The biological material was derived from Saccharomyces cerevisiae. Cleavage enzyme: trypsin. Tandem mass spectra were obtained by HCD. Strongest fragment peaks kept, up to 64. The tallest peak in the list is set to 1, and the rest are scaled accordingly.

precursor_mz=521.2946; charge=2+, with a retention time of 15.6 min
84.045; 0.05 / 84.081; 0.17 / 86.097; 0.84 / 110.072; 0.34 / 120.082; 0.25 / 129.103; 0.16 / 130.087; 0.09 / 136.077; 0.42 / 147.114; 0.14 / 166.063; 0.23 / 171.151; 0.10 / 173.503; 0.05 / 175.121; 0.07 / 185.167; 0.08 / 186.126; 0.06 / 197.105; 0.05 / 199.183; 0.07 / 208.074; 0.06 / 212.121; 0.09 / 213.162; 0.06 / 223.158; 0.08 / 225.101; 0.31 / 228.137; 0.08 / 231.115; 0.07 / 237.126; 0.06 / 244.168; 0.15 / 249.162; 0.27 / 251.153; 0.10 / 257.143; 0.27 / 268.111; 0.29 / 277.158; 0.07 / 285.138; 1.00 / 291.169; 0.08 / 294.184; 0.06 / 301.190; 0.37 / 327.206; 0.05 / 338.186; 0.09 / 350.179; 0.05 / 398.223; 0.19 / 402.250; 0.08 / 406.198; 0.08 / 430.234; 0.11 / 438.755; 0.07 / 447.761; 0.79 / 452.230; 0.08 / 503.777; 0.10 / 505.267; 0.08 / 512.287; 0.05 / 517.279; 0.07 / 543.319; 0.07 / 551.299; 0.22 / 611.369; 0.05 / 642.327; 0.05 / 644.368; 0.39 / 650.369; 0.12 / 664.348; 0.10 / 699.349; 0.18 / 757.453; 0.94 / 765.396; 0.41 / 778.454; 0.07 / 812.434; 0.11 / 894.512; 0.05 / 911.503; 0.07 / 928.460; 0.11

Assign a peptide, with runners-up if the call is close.
FHLTIEGPK - 99%

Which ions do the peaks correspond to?
b2+ 285.14, y7+ 757.45, immonium L/I 86.10, y8++ 447.76, y6+ 644.37, y3+ 301.19, immonium H 110.07, a2+ 257.14, immonium F 120.08, b3+ 398.22, immonium K-NH3 84.08, y1-H2O+ 129.10, y2+ 244.17, y1+ 147.11, y4+ 430.23, int HL 251.15, y1-NH3+ 130.09, int HL-CO 223.16, y5+ 543.32, y8-H2O++ 438.76, parent-H2O++ 512.29, y8+ 894.51, immonium E-H2O 84.05

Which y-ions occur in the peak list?
y1, y2, y3, y4, y5, y6, y7 and y8.

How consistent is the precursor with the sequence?
The calculated m/z is 521.2900, so the error is +8.8 ppm.